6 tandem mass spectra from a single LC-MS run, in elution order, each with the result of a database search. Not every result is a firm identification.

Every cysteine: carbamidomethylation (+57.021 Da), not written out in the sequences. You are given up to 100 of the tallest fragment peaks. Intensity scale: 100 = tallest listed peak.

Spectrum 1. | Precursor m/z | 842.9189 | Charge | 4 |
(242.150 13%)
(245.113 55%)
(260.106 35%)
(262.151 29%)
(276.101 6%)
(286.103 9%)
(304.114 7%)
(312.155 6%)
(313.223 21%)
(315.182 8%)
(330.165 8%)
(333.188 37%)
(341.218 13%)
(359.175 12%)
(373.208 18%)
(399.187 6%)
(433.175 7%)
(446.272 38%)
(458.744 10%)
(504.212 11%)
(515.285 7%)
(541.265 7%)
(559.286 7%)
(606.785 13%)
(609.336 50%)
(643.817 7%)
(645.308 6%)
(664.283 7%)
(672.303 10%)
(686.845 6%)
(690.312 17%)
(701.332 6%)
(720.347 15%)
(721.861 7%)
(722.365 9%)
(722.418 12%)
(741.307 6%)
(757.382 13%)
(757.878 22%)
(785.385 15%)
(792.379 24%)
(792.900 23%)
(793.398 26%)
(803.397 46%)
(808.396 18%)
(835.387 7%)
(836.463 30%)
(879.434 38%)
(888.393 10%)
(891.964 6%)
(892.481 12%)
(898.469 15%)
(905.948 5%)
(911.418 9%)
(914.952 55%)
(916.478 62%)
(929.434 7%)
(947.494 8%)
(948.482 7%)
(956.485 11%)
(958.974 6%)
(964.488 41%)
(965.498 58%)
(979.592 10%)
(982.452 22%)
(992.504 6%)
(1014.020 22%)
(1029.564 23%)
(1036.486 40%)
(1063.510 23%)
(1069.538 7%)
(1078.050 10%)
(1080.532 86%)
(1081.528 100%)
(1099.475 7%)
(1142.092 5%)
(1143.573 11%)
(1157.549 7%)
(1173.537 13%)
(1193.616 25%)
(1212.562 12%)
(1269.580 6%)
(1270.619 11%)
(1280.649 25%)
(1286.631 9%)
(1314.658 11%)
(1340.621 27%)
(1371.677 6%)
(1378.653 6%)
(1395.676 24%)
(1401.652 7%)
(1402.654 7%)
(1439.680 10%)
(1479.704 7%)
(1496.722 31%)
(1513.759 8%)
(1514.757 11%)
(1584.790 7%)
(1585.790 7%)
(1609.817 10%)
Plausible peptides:
1) AVGISYEDFVMQVVAAATLDLHPNEHWKPE via the M+2 peak - confident, 99%
Modifications: none | Elemental formula: C153H228N38O46S | Protein match: D-alanine--D-alanine ligase (ddl, Q0K6M6) | Taxon: Cupriavidus necator | Neutral mass: 3367.646 Da (M+2 peak)
Annotated peaks:
* 245.113 = y_2+
* 373.208 = y_3+
* 559.286 = y_4+
* 1036.486 = y_8+
* 1173.537 = y_9+
* 1286.631 = y_10+
* 643.817 = y_10++
* 1401.652 = y_11+
* 701.332 = y_11++
* 757.878 = y_12++
* 808.396 = y_13++
* 879.434 = y_15++
* 914.952 = y_16++
* 964.488 = y_17++
* 1014.020 = y_18++
* 1078.050 = y_19++
* 1143.573 = y_20++
* 341.218 = b_4+
* 835.387 = b_8+
* 982.452 = b_9+
* 1081.528 = b_10+
* 1212.562 = b_11+
* 1340.621 = b_12+
* 1439.680 = b_13+
* 1496.722 = y_12-H2O+
* 905.948 = y_16-H2O++
* 1069.538 = y_19-NH3++
* 1063.510 = b_10-H2O+
* 1395.676 = b_26-H2O++
* 313.223 = a_4+
* 242.150 = internal VAA
* 312.155 = internal TLD-H2O
* 330.165 = internal TLD
* 359.175 = internal VMQ
* 664.283 = internal PNEHW
* 792.379 = internal PNEHWK
* 1402.654 = y_11+ 13C

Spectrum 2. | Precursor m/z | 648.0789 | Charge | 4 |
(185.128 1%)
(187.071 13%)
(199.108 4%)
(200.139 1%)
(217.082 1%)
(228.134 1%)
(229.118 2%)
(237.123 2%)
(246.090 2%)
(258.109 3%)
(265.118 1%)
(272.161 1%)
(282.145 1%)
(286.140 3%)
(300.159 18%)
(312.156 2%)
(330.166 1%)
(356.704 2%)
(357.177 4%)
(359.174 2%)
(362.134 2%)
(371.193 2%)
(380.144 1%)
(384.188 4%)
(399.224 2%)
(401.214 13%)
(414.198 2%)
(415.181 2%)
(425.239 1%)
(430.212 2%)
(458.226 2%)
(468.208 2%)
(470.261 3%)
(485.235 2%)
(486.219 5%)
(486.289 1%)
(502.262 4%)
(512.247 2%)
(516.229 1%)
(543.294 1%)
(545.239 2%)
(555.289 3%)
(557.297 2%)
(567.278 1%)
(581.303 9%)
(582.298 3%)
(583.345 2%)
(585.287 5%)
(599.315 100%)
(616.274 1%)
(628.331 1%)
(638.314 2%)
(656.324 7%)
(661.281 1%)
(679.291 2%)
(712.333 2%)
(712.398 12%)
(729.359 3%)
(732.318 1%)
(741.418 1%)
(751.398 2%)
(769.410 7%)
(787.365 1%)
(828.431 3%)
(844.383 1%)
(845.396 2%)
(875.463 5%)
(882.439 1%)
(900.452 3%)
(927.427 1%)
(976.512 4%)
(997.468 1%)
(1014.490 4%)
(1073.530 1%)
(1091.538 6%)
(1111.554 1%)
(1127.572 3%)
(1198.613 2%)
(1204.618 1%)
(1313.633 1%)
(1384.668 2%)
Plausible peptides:
1) GELGEVAIMNLADALDTYIPTPER via the M+1 peak - confident, 99%
Modifications: none | Elemental formula: C113H182N28O39S | Protein match: Elongation factor Tu (tuf1, Q0K5Z9) | Taxon: Cupriavidus necator | Neutral mass: 2588.286 Da (M+1 peak)
Annotated peaks:
* 401.214 = y_3+
* 502.262 = y_4+
* 599.315 = y_5+
* 712.398 = y_6+
* 356.704 = y_6++
* 875.463 = y_7+
* 976.512 = y_8+
* 1091.538 = y_9+
* 1204.618 = y_10+
* 187.071 = b_2+
* 300.159 = b_3+
* 357.177 = b_4+
* 486.219 = b_5+
* 585.287 = b_6+
* 656.324 = b_7+
* 769.410 = b_8+
* 900.452 = b_9+
* 1014.490 = b_10+
* 1127.572 = b_11+
* 1198.613 = b_12+
* 1313.633 = b_13+
* 1384.668 = b_14+
* 384.188 = y_3-NH3+
* 485.235 = y_4-NH3+
* 581.303 = y_5-H2O+
* 1073.530 = y_9-H2O+
* 282.145 = b_3-H2O+
* 468.208 = b_5-H2O+
* 567.278 = b_6-H2O+
* 638.314 = b_7-H2O+
* 751.398 = b_8-H2O+
* 882.439 = b_9-H2O+
* 997.468 = b_10-NH3+
* 272.161 = a_3+
* 458.226 = a_5+
* 628.331 = a_7+
* 741.418 = a_8+
* 185.128 = internal AI
* 199.108 = internal PT
* 200.139 = internal NL-CO
* 217.082 = internal DT
* 228.134 = internal NL
* 229.118 = internal EV
* 237.123 = internal TY-CO
* 246.090 = internal MN
* 258.109 = internal ADA
* 265.118 = internal TY
* 286.140 = internal GEV
* 312.156 = internal LDT-H2O
* 330.166 = internal LDT
* 359.174 = internal IMN
* 362.134 = internal DTY-H2O
* 371.193 = internal LADA
* 380.144 = internal DTY
* 399.224 = internal LGEV
* 414.198 = internal NLAD
* 415.181 = internal DALD
* 430.212 = internal AIMN

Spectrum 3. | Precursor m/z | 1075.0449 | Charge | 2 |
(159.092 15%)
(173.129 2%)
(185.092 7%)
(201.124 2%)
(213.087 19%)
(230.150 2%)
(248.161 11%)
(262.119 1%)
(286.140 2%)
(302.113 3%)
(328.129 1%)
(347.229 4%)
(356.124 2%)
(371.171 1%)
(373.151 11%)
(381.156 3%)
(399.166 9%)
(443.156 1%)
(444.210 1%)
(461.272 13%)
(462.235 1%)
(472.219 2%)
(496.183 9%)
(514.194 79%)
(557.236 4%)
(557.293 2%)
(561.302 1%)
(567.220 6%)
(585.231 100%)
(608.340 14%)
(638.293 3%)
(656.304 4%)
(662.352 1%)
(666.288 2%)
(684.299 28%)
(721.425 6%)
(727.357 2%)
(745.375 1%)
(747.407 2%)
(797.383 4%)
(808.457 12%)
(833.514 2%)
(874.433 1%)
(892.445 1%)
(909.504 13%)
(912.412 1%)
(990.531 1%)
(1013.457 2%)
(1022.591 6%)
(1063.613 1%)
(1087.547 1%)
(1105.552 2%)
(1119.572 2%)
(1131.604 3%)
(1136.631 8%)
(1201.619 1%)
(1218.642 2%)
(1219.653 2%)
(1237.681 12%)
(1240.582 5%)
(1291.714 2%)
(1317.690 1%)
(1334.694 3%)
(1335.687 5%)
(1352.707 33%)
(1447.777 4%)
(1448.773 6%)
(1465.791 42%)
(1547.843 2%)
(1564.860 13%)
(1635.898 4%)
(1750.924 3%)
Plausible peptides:
1) (+26.02)-ADWDAVIDTNLTSLFNVTK - likely, 75%
Neutral mass: 2148.075 Da
Annotated peaks:
* 248.161 = y_2+
* 347.229 = y_3+
* 461.272 = y_4+
* 608.340 = y_5+
* 721.425 = y_6+
* 808.457 = y_7+
* 909.504 = y_8+
* 1022.591 = y_9+
* 1136.631 = y_10+
* 1237.681 = y_11+
* 1352.707 = y_12+
* 1465.791 = y_13+
* 1564.860 = y_14+
* 1635.898 = y_15+
* 1750.924 = y_16+
* 213.087 = b_2+
* 399.166 = b_3+
* 514.194 = b_4+
* 585.231 = b_5+
* 684.299 = b_6+
* 797.383 = b_7+
* 912.412 = b_8+
* 1013.457 = b_9+
* 1240.582 = b_11+
* 230.150 = y_2-H2O+
* 1334.694 = y_12-H2O+
* 1335.687 = y_12-NH3+
* 1447.777 = y_13-H2O+
* 1448.773 = y_13-NH3+
* 1547.843 = y_14-NH3+
* 381.156 = b_3-H2O+
* 496.183 = b_4-H2O+
* 567.220 = b_5-H2O+
* 666.288 = b_6-H2O+
* 185.092 = a_2+
* 371.171 = a_3+
* 557.236 = a_5+
* 656.304 = a_6+
* 173.129 = internal SL-CO
* 201.124 = internal SL
* 262.119 = internal FN
* 286.140 = internal DAV
* 302.113 = internal DW
* 373.151 = internal WDA
* 444.210 = internal IDTN
* 462.235 = internal SLFN
* 472.219 = internal WDAV
* 159.092 = imm(W)

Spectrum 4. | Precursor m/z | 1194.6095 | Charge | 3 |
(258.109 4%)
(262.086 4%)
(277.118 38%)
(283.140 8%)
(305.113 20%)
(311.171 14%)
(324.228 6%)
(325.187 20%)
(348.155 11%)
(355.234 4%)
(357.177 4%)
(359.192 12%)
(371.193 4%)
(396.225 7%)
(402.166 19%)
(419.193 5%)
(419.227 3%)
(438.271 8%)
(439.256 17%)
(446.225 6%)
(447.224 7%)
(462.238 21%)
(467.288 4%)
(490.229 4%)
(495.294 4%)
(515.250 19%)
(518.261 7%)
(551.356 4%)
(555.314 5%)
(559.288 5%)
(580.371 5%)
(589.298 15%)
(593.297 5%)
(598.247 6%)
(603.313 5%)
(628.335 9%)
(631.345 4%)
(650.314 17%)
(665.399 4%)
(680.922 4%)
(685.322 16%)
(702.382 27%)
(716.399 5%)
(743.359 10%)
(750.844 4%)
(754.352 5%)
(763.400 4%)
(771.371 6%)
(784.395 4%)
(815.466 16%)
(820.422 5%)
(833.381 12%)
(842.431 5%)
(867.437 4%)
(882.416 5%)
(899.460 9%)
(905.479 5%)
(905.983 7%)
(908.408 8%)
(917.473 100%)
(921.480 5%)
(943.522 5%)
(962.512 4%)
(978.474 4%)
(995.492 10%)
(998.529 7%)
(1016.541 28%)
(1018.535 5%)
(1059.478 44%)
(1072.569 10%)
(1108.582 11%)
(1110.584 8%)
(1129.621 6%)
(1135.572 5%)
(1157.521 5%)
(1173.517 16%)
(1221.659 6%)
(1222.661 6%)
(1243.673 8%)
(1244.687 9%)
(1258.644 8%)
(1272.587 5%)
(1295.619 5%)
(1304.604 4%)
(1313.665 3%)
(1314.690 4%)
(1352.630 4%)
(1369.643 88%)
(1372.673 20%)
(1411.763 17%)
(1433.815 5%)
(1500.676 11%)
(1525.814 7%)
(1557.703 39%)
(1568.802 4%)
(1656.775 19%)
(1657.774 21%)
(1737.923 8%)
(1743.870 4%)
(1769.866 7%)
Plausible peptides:
1) FEAVAALIQEWNPVQLIVGMPVNPEGGEQPSMK via the M+3 peak - confident, 99%
Modifications: none | Elemental formula: C161H252N40O48S2 | Protein match: Putative pre-16S rRNA nuclease (H16_A2915, Q0K7N0) | Taxon: Cupriavidus necator | Neutral mass: 3580.807 Da (M+3 peak)
Annotated peaks:
* 462.238 = y_4+
* 833.381 = y_8+
* 1059.478 = y_10+
* 1173.517 = y_11+
* 1272.587 = y_12+
* 1369.643 = y_13+
* 685.322 = y_13++
* 1500.676 = y_14+
* 750.844 = y_14++
* 1557.703 = y_15+
* 1656.775 = y_16+
* 1769.866 = y_17+
* 277.118 = b_2+
* 348.155 = b_3+
* 447.224 = b_4+
* 518.261 = b_5+
* 589.298 = b_6+
* 702.382 = b_7+
* 815.466 = b_8+
* 943.522 = b_9+
* 1072.569 = b_10+
* 1258.644 = b_11+
* 1568.802 = b_14+
* 419.227 = a_4+
* 258.109 = internal QE
* 311.171 = internal NPV
* 325.187 = internal PVQ
* 355.234 = internal LIQ
* 371.193 = internal IQE
* 438.271 = internal PVQL
* 551.356 = internal PVQLI
* 598.247 = internal PEGGEQ
* 1657.774 = y_16+ 13C

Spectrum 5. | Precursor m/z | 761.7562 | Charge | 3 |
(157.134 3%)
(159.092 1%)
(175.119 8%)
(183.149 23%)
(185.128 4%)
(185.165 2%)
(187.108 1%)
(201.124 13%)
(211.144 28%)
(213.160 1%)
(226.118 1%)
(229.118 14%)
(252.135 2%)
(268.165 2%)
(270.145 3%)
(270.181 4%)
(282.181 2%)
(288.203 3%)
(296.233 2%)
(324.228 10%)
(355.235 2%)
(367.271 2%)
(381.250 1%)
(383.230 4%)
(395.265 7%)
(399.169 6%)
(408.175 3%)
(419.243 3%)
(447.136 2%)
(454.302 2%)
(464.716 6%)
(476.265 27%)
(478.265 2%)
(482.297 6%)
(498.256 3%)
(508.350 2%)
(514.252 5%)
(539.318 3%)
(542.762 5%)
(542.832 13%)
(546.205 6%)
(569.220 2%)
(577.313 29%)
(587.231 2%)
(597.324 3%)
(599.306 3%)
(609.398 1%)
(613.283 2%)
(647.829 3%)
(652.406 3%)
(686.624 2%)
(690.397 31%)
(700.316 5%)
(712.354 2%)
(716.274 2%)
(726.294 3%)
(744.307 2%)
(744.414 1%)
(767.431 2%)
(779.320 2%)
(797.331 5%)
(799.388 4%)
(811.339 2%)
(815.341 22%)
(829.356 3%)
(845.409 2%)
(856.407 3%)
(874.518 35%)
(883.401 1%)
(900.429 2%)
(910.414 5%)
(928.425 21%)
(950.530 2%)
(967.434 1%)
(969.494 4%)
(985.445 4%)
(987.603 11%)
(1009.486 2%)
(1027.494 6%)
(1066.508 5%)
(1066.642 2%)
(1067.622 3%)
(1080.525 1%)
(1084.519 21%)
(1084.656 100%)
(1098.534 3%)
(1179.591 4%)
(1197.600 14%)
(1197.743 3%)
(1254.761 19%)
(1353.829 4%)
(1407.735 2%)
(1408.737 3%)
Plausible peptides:
1) VESDDPTALVGLPLIALTGMLR via the M+2 peak - confident, 99%
Modifications: none | Elemental formula: C101H173N25O32S | Protein match: 7-methyl-GTP pyrophosphatase (H16_A2573, Q0K8L5) | Taxon: Cupriavidus necator | Neutral mass: 2282.247 Da (M+2 peak)
Annotated peaks:
* 175.119 = y_1+
* 288.203 = y_2+
* 419.243 = y_3+
* 476.265 = y_4+
* 577.313 = y_5+
* 690.397 = y_6+
* 874.518 = y_8+
* 987.603 = y_9+
* 1084.656 = y_10+
* 542.832 = y_10++
* 1197.743 = y_11+
* 1254.761 = y_12+
* 1353.829 = y_13+
* 229.118 = b_2+
* 546.205 = b_5+
* 744.307 = b_7+
* 815.341 = b_8+
* 928.425 = b_9+
* 1027.494 = b_10+
* 1084.519 = b_11+
* 1197.600 = b_12+
* 1407.735 = b_14+
* 744.414 = y_7-NH3+
* 1066.642 = y_10-H2O+
* 1067.622 = y_10-NH3+
* 726.294 = b_7-H2O+
* 797.331 = b_8-H2O+
* 910.414 = b_9-H2O+
* 1009.486 = b_10-H2O+
* 1066.508 = b_11-H2O+
* 1179.591 = b_12-H2O+
* 201.124 = a_2+
* 900.429 = a_9+
* 157.134 = internal AL-CO
* 183.149 = internal LP-CO
* 185.128 = internal AL
* 185.165 = internal LV-CO
* 211.144 = internal LP
* 213.160 = internal LV
* 252.135 = internal PTA-H2O
* 268.165 = internal GLP
* 270.145 = internal PTA
* 270.181 = internal LVG
* 324.228 = internal LPL
* 381.250 = internal GLPL
* 383.230 = internal PTAL
* 395.265 = internal PLIA
* 447.136 = internal ESDD
* 482.297 = internal PTALV
* 508.350 = internal PLIAL
* 539.318 = internal PTALVG
* 609.398 = internal PLIALT
* 1408.737 = b_14+ 13C

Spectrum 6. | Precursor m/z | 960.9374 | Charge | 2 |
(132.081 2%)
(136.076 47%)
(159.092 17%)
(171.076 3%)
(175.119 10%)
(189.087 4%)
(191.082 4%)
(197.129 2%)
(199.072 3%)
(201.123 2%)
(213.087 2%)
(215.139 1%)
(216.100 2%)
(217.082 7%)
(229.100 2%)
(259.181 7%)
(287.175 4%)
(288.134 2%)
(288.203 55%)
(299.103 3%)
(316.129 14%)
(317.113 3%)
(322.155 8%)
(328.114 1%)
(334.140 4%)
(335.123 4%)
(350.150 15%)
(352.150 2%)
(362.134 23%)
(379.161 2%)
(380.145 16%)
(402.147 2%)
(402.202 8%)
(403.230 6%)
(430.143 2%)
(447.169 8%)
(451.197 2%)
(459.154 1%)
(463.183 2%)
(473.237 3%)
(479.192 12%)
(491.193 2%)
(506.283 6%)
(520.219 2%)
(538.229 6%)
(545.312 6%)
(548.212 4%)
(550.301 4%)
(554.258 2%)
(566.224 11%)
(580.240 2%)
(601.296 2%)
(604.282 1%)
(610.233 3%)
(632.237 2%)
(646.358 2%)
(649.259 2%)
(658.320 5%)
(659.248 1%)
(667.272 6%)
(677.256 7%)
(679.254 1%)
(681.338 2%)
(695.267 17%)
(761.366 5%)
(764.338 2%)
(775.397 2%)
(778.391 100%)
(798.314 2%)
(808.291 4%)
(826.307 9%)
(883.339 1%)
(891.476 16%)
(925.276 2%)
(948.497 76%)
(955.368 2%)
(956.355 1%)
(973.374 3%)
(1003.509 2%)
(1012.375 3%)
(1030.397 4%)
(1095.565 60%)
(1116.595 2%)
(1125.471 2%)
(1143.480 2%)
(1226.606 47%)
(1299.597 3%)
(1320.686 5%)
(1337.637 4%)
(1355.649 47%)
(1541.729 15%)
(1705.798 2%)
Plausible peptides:
1) N(+0.98)TYWEMFGLPMFDLR - confident, 99%
Modifications: deamidation on N1 | Elemental formula: C90H125N19O24S2 | Precursor error: +0.8 ppm | Neutral mass: 1919.860 Da
Annotated peaks:
* 175.119 = y_1+
* 288.203 = y_2+
* 403.230 = y_3+
* 550.301 = y_4+
* 681.338 = y_5+
* 778.391 = y_6+
* 891.476 = y_7+
* 948.497 = y_8+
* 1095.565 = y_9+
* 1226.606 = y_10+
* 1355.649 = y_11+
* 1541.729 = y_12+
* 217.082 = b_2+
* 380.145 = b_3+
* 566.224 = b_4+
* 695.267 = b_5+
* 826.307 = b_6+
* 973.374 = b_7+
* 1030.397 = b_8+
* 1143.480 = b_9+
* 761.366 = y_6-NH3+
* 1337.637 = y_11-H2O+
* 199.072 = b_2-H2O+
* 362.134 = b_3-H2O+
* 548.212 = b_4-H2O+
* 677.256 = b_5-H2O+
* 808.291 = b_6-H2O+
* 955.368 = b_7-H2O+
* 956.355 = b_7-NH3+
* 1125.471 = b_9-H2O+
* 189.087 = a_2+
* 352.150 = a_3+
* 538.229 = a_4+
* 667.272 = a_5+
* 798.314 = a_6+
* 229.100 = internal PM
* 288.134 = internal WE-CO
* 316.129 = internal WE
* 322.155 = internal YW-CO
* 350.150 = internal YW
* 447.169 = internal WEM
* 451.197 = internal TYW
* 479.192 = internal YWE
* 491.193 = internal PMFD
* 580.240 = internal TYWE
* 604.282 = internal PMFDL
* 610.233 = internal YWEM
* 136.076 = imm(Y)
* 159.092 = imm(W)

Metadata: Origin (species): Cupriavidus necator H16. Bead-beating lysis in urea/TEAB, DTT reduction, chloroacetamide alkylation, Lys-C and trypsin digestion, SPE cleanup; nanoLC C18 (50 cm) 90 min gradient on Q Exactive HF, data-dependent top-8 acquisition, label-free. Experimental condition: strain: H16 (DSM 428); genome: GCA_000009285.2; material: whole cells; setting: chemostat steady state; medium: minimal medium, ammonium limitation (fructose carbon source); dilution rate: 0.25 per hour. The sample was digested using trypsin. Instrument: Q Exactive HF, HCD.